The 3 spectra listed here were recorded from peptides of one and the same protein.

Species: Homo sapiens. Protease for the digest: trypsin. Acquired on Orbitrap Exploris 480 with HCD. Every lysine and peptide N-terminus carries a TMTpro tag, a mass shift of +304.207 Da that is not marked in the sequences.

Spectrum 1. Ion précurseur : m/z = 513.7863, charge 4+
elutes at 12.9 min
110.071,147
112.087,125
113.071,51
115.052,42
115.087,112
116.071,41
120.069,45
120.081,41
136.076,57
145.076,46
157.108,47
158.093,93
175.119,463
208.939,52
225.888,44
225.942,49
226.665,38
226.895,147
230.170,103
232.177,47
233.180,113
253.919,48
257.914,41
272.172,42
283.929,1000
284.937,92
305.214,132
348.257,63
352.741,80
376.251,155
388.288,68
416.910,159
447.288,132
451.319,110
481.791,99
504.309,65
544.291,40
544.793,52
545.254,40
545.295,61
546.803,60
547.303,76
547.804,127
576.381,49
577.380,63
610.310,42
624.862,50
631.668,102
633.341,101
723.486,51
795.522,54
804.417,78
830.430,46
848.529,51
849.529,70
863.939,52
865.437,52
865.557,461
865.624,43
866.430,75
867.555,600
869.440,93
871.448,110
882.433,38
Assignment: AAGQGDMRQEPKR (0.99)
Fragment assignments: 112.09 -> imm R-NH3, 157.11 -> y1-H2O, 158.09 -> y1-NH3, 175.12 -> y1, 305.21 -> cleaved tag, 348.26 -> a1, 352.74 -> y3++, 376.25 -> b1, 416.91 -> y7+++, 447.29 -> b2, 504.31 -> b3, 545.25 -> int(MRQE), 610.31 -> b9++, 624.86 -> y7++, 804.42 -> b6, 830.43 -> y12-NH3++

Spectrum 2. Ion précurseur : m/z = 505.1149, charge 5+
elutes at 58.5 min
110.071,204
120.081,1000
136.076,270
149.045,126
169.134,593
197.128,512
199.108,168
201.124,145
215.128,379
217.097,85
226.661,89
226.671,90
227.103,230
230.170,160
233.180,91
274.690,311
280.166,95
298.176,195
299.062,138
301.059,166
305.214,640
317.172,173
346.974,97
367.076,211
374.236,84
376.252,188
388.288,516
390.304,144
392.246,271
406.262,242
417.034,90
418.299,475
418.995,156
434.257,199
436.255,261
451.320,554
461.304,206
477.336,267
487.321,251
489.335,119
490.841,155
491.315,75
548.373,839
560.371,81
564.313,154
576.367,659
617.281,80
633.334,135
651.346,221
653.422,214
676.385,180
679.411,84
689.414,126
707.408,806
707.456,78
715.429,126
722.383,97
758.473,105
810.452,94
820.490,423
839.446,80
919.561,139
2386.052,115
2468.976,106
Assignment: LSAMLVPVTPEVKPK (0.99)
Fragment assignments: 274.69 -> y2++, 280.17 -> int(PVT-H2O), 298.18 -> int(PVT), 305.21 -> cleaved tag, 390.30 -> a1, 418.30 -> b1, 451.32 -> y1, 477.34 -> a2, 487.32 -> b2-H2O, 490.84 -> y3++, 548.37 -> y2, 576.37 -> b3, 653.42 -> y6++, 679.41 -> a4, 707.41 -> b4, 758.47 -> int(PEVK), 820.49 -> b5, 919.56 -> b6

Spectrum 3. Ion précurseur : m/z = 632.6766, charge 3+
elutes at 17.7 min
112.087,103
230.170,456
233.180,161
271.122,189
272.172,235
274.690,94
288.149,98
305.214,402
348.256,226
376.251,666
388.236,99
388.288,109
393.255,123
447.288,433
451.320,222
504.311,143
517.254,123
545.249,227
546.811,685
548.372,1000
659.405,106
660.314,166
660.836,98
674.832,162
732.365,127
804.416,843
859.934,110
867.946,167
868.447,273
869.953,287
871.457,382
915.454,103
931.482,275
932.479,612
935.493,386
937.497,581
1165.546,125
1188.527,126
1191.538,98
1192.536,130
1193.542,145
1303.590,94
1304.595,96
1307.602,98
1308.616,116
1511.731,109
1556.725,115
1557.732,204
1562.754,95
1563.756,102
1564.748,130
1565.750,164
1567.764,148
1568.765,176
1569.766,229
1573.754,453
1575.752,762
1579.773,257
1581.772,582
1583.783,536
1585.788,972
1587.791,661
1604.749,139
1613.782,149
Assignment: AAGQGDMRQEPK (0.99)
Fragment assignments: 112.09 -> imm R-NH3, 274.69 -> y2++, 305.21 -> cleaved tag, 348.26 -> a1, 376.25 -> b1, 447.29 -> b2, 451.32 -> y1, 504.31 -> b3, 545.25 -> int(MRQE), 546.81 -> y6++, 548.37 -> y2, 659.41 -> y3-H2O, 674.83 -> b10++, 804.42 -> b6

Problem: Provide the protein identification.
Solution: High mobility group nucleosome-binding domain-containing protein 5 (HMGN5, P82970).

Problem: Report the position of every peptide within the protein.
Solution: AAGQGDMRQEPK (6-17), AAGQGDMRQEPKR (6-18), LSAMLVPVTPEVKPK (23-37).

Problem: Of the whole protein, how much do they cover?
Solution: 28 of 282 amino acid residues (10%).